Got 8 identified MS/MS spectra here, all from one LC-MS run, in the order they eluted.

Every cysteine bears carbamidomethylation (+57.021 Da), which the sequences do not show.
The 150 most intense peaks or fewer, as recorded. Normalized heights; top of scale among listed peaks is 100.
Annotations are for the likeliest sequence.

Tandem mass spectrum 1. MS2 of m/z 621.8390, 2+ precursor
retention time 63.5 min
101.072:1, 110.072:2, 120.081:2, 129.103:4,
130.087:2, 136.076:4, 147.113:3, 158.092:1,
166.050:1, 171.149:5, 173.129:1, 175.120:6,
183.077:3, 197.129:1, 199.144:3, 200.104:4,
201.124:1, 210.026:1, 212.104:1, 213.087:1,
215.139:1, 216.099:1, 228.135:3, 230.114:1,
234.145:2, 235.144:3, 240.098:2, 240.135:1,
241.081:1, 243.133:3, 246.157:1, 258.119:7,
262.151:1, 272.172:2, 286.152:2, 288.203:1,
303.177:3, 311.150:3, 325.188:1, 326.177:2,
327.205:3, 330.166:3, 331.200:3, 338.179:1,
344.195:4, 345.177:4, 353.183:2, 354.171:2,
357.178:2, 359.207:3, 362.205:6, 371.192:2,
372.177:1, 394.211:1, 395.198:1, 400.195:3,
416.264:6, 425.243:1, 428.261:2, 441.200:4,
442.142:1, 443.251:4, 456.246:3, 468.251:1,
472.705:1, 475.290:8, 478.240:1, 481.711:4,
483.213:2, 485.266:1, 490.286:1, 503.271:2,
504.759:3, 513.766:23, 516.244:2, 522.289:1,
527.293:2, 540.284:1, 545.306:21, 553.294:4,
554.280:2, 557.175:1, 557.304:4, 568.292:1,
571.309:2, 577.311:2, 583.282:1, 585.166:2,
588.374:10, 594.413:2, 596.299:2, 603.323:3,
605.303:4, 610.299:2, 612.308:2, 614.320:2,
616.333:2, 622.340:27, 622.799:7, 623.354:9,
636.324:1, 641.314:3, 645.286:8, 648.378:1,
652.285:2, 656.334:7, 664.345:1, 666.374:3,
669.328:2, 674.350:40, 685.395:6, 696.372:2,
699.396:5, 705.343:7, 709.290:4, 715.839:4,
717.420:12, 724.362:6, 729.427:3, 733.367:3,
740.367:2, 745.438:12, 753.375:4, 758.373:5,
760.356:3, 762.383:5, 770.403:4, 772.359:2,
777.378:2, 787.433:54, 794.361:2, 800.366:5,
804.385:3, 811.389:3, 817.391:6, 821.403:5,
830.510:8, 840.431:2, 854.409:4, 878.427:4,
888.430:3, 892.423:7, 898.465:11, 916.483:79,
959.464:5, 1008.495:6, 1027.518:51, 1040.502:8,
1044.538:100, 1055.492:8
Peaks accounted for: {"175.120": "y1", "303.177": "y2", "416.264": "y3", "545.306": "y4", "674.350": "y5", "787.433": "y6", "916.483": "y7", "1044.538": "y8", "199.144": "b2", "327.205": "b3", "456.246": "b4", "158.092": "y1-NH3", "286.152": "y2-NH3", "527.293": "y4-H2O", "656.334": "y5-H2O", "770.403": "y6-NH3", "898.465": "y7-H2O", "1027.518": "y8-NH3", "513.766": "y8-H2O²⁺", "171.149": "a2", "215.139": "internal EI-CO", "228.135": "internal VQ", "243.133": "internal EI", "353.183": "internal QEI-H2O", "357.178": "internal VQE", "371.192": "internal QEI", "372.177": "internal EIE", "485.266": "internal IEEL", "101.072": "immonium Q"}
Potential peptides:
1. VVQEIEELQR [99%]
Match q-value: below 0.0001

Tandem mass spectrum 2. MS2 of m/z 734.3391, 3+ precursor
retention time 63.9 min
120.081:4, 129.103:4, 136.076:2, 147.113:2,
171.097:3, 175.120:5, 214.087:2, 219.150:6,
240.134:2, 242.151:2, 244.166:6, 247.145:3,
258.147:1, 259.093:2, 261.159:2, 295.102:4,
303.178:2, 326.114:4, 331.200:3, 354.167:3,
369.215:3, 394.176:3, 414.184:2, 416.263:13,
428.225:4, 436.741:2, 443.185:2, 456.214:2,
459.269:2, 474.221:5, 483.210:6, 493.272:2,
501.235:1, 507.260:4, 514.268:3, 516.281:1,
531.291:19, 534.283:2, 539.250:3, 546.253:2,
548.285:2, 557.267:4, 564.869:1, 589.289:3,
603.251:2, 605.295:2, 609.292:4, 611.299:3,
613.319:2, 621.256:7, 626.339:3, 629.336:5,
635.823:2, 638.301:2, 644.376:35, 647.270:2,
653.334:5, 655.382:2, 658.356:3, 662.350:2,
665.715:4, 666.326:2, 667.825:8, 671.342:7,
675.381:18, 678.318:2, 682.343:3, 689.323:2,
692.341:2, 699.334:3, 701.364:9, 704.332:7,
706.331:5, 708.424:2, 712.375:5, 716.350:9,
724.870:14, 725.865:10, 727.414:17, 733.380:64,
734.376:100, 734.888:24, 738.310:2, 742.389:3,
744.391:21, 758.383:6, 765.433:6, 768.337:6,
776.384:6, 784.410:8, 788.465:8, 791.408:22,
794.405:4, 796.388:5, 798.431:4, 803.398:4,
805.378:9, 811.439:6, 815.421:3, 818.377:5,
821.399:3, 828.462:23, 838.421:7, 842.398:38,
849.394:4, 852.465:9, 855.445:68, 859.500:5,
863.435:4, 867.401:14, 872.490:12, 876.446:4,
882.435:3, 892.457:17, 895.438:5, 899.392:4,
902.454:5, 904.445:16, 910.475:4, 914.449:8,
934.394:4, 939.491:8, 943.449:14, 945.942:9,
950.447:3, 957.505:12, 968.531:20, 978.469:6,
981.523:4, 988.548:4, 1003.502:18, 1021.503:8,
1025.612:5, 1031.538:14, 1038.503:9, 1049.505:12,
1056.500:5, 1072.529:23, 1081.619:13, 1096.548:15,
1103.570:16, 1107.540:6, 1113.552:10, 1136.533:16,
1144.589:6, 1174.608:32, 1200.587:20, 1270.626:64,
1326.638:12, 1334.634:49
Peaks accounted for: {"175.120": "y1", "303.178": "y2", "416.263": "y3", "531.291": "y4", "644.376": "y5", "791.408": "y6", "892.457": "y7", "1021.503": "y8", "1136.533": "y9", "1334.634": "y11", "667.825": "y11²⁺", "796.388": "y13²⁺", "247.145": "b2", "394.176": "b3", "867.401": "b7", "514.268": "y4-NH3", "727.414": "y6-CH4SO", "828.462": "y7-CH4SO", "957.505": "y8-CH4SO", "1003.502": "y8-H2O", "1072.529": "y9-CH4SO", "1270.626": "y11-CH4SO", "635.823": "y11-CH4SO²⁺", "803.398": "b7-CH4SO", "849.394": "b7-H2O", "474.221": "b8-NH3²⁺", "219.150": "a2", "120.081": "immonium F"}
Potential peptides:
1. VFM[Oxidation]SEKEPTDETM[Oxidation]LDLQR [90%]
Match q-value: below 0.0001

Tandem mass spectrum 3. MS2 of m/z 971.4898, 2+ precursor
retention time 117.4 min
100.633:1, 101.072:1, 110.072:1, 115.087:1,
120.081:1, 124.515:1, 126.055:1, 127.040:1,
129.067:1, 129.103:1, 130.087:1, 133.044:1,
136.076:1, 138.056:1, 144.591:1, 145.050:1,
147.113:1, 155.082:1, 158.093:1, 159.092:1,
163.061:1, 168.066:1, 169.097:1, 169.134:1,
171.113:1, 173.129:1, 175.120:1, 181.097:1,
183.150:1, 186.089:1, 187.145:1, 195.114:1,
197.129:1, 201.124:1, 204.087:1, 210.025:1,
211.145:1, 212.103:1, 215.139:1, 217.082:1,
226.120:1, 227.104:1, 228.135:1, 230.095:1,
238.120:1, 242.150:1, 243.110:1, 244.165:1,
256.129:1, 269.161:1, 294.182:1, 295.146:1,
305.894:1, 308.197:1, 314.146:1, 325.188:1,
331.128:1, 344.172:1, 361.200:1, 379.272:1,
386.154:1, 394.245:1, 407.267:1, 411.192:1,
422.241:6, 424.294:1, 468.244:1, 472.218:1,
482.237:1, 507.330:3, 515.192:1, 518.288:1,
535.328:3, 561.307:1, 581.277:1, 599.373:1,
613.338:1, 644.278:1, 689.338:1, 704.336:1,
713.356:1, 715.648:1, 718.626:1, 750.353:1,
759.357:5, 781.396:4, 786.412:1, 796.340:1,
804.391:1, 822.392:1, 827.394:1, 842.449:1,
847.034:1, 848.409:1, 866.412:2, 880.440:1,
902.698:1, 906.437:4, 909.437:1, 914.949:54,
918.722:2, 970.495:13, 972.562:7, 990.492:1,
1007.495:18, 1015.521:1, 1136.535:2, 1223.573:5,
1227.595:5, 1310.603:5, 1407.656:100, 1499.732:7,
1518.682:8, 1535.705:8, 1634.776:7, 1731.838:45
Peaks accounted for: {"175.120": "y1", "361.200": "y2", "561.307": "y4", "781.396": "y6", "1007.495": "y8", "1136.535": "y9", "1223.573": "y10", "1310.603": "y11", "1407.656": "y12", "704.336": "y12²⁺", "1535.705": "y13", "1634.776": "y14", "1731.838": "y15", "866.412": "y15²⁺", "914.949": "y16²⁺", "211.145": "b2", "308.197": "b3", "407.267": "b4", "535.328": "b5", "158.093": "y1-NH3", "344.172": "y2-NH3", "1518.682": "y13-NH3", "759.357": "y13-H2O²⁺", "906.437": "y16-NH3²⁺", "1015.521": "b10-NH3", "183.150": "a2", "379.272": "a4", "507.330": "a5", "169.134": "internal PV-CO", "173.129": "internal TV-CO", "195.114": "internal PP", "197.129": "internal PV", "201.124": "internal TV", "217.082": "internal SE", "226.120": "internal QP", "227.104": "internal EP", "228.135": "internal VQ", "294.182": "internal PPV", "325.188": "internal PVQ", "422.241": "internal PPVQ", "101.072": "immonium Q", "136.076": "immonium Y", "159.092": "immonium W"}
Potential peptides:
1. LPPVQPSSEPEGYTVWR [99%]
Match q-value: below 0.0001

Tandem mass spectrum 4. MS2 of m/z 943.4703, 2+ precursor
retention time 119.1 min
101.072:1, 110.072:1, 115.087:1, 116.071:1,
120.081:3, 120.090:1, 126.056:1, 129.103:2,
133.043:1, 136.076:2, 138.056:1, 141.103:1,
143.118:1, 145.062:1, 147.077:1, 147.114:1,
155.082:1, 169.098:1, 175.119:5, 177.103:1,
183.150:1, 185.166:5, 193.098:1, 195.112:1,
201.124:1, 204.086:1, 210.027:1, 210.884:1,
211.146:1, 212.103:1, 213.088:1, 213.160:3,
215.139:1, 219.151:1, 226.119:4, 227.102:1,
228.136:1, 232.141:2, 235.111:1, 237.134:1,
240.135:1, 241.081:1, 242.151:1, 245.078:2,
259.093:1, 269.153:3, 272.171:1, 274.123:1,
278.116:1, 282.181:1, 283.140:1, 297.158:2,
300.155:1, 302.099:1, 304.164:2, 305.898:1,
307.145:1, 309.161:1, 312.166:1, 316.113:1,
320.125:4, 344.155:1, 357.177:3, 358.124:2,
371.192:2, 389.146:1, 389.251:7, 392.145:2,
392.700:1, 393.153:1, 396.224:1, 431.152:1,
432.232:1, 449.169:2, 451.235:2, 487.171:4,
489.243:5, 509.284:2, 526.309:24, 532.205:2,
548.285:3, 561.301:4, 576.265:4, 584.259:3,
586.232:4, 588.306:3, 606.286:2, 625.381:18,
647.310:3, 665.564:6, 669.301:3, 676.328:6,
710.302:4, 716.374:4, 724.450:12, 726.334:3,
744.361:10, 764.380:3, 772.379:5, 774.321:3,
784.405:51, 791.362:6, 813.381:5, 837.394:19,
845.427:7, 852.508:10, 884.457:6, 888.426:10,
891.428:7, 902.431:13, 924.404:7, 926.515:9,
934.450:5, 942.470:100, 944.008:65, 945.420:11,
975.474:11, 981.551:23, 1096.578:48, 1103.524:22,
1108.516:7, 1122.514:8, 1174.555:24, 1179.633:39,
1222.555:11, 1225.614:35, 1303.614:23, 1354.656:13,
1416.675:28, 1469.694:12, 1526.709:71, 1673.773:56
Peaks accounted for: {"175.119": "y1", "389.251": "y3", "526.309": "y4", "625.381": "y5", "724.450": "y6", "852.508": "y7", "981.551": "y8", "1096.578": "y9", "1225.614": "y10", "1354.656": "y11", "1469.694": "y12", "1526.709": "y13", "1673.773": "y14", "837.394": "y14²⁺", "213.160": "b2", "509.284": "y4-NH3", "726.334": "y12-H2O²⁺", "791.362": "b14-NH3²⁺", "185.166": "a2", "215.139": "internal TL", "228.136": "internal QV", "237.134": "internal VH", "241.081": "internal EE-H2O", "245.078": "internal DE", "259.093": "internal EE", "302.099": "internal GDE", "304.164": "internal VFG", "320.125": "internal FGD", "357.177": "internal EQV", "449.169": "internal FGDE", "101.072": "immonium Q", "110.072": "immonium H", "120.081": "immonium F"}
Potential peptides:
1. LVFGDEEDEQVVHTLR [99%]
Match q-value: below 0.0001

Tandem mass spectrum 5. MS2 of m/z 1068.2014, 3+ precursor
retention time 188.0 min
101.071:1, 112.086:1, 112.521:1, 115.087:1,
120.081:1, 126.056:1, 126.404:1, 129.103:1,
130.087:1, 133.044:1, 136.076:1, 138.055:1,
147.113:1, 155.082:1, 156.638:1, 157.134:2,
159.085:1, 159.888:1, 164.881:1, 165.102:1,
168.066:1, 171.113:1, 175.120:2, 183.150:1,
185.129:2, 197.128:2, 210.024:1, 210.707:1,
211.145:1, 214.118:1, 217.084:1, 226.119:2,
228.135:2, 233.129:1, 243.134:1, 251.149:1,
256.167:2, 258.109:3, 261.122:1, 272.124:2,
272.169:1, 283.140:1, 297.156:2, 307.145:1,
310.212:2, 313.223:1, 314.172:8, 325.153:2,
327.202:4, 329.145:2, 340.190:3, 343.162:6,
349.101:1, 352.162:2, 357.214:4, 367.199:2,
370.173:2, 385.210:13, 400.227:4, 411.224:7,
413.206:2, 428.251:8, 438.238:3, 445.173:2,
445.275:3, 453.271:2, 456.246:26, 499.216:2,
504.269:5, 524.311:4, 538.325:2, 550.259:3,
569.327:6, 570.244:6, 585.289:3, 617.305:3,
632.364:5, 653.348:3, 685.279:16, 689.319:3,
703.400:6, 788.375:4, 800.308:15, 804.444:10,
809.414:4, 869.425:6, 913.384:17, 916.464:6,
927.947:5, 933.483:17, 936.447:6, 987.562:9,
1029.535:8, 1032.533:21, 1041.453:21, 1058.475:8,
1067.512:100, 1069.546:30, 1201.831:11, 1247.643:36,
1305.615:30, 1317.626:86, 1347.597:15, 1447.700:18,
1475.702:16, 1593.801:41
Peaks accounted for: {"147.113": "y1", "504.269": "y4", "632.364": "y5", "703.400": "y6", "804.444": "y7", "933.483": "y8", "1247.643": "y11", "1593.801": "y14", "1317.626": "y24²⁺", "185.129": "b2", "314.172": "b3", "385.210": "b4", "456.246": "b5", "569.327": "b6", "129.103": "y1-H2O", "130.087": "y1-NH3", "357.214": "y3-H2O", "916.464": "y8-NH3", "367.199": "b4-H2O", "438.238": "b5-H2O", "157.134": "a2", "428.251": "a5", "155.082": "internal PG", "183.150": "internal IP-CO", "211.145": "internal IP", "228.135": "internal QV", "243.134": "internal LE", "256.167": "internal AAI", "258.109": "internal QE", "272.124": "internal EAA", "329.145": "internal QEA", "370.173": "internal PGSQ", "499.216": "internal PGSQE", "101.071": "immonium Q", "120.081": "immonium F"}
Potential peptides:
1. ALEAAIPGSQEADDLQFAQSQVETAKEEVK [90%]
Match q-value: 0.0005

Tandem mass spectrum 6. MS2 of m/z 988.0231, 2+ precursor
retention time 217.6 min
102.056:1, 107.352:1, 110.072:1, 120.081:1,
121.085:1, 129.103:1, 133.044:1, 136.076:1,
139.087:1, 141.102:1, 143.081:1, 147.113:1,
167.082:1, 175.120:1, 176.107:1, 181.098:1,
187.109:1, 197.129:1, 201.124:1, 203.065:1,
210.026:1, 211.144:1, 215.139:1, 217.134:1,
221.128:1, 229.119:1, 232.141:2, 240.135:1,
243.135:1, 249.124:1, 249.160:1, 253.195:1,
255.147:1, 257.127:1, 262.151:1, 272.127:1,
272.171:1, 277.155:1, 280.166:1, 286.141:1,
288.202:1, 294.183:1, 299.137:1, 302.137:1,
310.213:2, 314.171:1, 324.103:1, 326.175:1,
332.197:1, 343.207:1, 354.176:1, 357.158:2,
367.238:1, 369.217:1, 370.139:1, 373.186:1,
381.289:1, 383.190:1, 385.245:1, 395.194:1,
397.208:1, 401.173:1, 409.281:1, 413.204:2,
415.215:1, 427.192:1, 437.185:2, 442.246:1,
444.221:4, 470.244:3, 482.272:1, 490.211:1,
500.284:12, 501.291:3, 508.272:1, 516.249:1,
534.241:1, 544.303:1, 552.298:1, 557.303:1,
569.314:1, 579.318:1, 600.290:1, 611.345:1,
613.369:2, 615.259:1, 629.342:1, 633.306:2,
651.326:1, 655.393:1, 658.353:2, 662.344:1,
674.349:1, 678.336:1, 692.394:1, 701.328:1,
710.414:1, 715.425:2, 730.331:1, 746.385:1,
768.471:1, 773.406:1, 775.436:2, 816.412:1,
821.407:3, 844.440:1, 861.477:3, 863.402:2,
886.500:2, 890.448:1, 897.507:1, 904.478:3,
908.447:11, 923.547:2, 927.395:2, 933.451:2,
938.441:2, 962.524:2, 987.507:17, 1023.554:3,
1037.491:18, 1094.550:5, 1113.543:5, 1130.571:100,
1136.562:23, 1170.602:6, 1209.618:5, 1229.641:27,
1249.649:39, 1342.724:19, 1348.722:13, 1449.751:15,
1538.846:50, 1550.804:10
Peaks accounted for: {"175.120": "y1", "262.151": "y2", "662.344": "y6", "775.436": "y7", "904.478": "y8", "1130.571": "y10", "1229.641": "y11", "1342.724": "y12", "1538.846": "y14", "277.155": "b2", "437.185": "b3", "534.241": "b4", "633.306": "b5", "746.385": "b6", "373.186": "y3-H2O", "444.221": "y4-H2O", "557.303": "y5-H2O", "1113.543": "y10-NH3", "249.160": "a2", "197.129": "internal PV", "201.124": "internal LS", "215.139": "internal EL-CO", "243.135": "internal EL", "310.213": "internal PVL", "314.171": "internal IAE", "324.103": "internal YC", "357.158": "internal CPV", "385.245": "internal LSIA", "409.281": "internal PVLV", "470.244": "internal CPVL", "102.056": "immonium E", "133.044": "immonium C(cam)", "136.076": "immonium Y"}
Potential peptides:
1. LYCPVLVPEELSIAESR [90%]
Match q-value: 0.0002

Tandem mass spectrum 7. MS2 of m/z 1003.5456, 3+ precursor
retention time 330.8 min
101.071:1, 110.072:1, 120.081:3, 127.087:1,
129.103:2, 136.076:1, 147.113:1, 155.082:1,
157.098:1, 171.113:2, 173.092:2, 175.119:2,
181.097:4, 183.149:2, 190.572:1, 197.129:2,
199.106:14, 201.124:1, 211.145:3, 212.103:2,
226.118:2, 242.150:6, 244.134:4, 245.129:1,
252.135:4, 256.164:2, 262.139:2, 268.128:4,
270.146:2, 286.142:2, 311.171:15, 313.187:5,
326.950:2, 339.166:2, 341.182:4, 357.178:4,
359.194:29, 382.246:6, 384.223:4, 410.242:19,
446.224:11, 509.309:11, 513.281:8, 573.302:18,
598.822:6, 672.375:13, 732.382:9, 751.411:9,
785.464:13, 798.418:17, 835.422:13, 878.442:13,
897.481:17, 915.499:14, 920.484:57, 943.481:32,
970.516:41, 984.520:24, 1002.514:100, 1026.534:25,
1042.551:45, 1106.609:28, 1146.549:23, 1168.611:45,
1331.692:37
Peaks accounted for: {"262.139": "y3", "359.194": "y4", "446.224": "y5", "970.516": "y27³⁺", "197.129": "b2", "311.171": "b3", "410.242": "b4", "509.309": "b5", "672.375": "b6", "785.464": "b7", "1042.551": "b9", "835.422": "b14²⁺", "920.484": "b16²⁺", "341.182": "y4-H2O", "382.246": "a4", "252.135": "internal PTA-H2O", "256.164": "internal AAL", "268.128": "internal SPT-H2O", "270.146": "internal PTA", "286.142": "internal SPT", "313.187": "internal NVV", "357.178": "internal SPTA", "384.223": "internal LQAA", "573.302": "internal PNVVY", "101.071": "immonium Q", "136.076": "immonium Y"}
Potential peptides:
1. VPNVVYLQEPLKECVAVLQAALQSPTAA [90%]
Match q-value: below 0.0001

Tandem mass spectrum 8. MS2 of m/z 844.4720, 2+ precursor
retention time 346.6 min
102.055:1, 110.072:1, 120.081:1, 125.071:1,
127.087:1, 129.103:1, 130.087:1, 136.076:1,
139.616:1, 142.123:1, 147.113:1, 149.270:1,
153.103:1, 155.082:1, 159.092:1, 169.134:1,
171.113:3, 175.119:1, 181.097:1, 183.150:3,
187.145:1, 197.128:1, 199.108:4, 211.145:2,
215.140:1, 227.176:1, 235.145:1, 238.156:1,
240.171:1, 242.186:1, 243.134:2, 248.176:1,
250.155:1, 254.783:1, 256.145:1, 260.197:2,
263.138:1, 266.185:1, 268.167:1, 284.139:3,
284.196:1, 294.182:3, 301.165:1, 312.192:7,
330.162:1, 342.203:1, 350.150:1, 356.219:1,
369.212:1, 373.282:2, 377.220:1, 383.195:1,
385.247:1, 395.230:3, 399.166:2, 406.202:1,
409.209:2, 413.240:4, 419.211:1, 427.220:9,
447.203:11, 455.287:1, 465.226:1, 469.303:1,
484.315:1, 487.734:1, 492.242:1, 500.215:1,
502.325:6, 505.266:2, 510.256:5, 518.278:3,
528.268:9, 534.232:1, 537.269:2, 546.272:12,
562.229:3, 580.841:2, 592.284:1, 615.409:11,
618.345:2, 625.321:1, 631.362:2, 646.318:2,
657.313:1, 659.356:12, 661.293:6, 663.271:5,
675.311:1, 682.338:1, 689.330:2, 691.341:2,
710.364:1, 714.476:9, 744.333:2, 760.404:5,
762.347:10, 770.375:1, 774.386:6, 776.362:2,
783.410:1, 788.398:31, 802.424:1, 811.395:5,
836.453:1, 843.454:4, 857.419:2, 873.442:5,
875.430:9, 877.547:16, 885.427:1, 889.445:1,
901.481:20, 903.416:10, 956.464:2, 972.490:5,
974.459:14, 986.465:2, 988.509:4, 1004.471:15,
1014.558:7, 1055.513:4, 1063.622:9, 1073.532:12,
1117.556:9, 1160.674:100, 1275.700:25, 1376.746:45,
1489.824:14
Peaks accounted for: {"147.113": "y1", "260.197": "y2", "373.282": "y3", "502.325": "y4", "615.409": "y5", "714.476": "y6", "877.547": "y7", "1063.622": "y8", "1160.674": "y9", "580.841": "y9²⁺", "1275.700": "y10", "1376.746": "y11", "1489.824": "y12", "199.108": "b2", "312.192": "b3", "413.240": "b4", "528.268": "b5", "625.321": "b6", "811.395": "b7", "974.459": "b8", "1073.532": "b9", "129.103": "y1-H2O", "130.087": "y1-NH3", "242.186": "y2-H2O", "484.315": "y4-H2O", "181.097": "b2-H2O", "294.182": "b3-H2O", "395.230": "b4-H2O", "510.256": "b5-H2O", "1055.513": "b9-H2O", "171.113": "a2", "284.196": "a3", "385.247": "a4", "783.410": "a7", "183.150": "internal PI-CO", "187.145": "internal IT-CO", "197.128": "internal IT-H2O", "211.145": "internal PI", "215.140": "internal IT", "227.176": "internal IL", "235.145": "internal YV-CO", "243.134": "internal LE", "256.145": "internal PW-CO", "263.138": "internal YV", "284.139": "internal PW", "342.203": "internal VLE", "350.150": "internal WY", "356.219": "internal LEI", "399.166": "internal DPW", "427.220": "internal PITD", "447.203": "internal PWY", "455.287": "internal VLEI", "469.303": "internal LEIL", "500.215": "internal TDPW", "505.266": "internal YVLE", "546.272": "internal PWYV", "562.229": "internal DPWY", "659.356": "internal PWYVL", "788.398": "internal PWYVLE", "102.055": "immonium E", "136.076": "immonium Y", "159.092": "immonium W"}
Potential peptides:
1. TPITDPWYVLEILK [99%]
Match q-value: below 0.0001

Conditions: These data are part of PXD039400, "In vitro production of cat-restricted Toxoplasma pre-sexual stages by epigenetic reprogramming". The study covers Homo sapiens and Toxoplasma gondii RH. The sample: strain: RH AP2XII-1 mAID / AP2XI-2 mAID; material: infected human foreskin fibroblast cells; genotype: AP2XII-1 and AP2XI-2 conditional double knockdown (auxin-inducible degron); treatment: indole-3-acetic acid (AP2 depletion); time: 48 h; medium: DMEM with 10% fetal bovine serum. Digestion of the proteins employed trypsin. These spectra were measured on Q Exactive HF.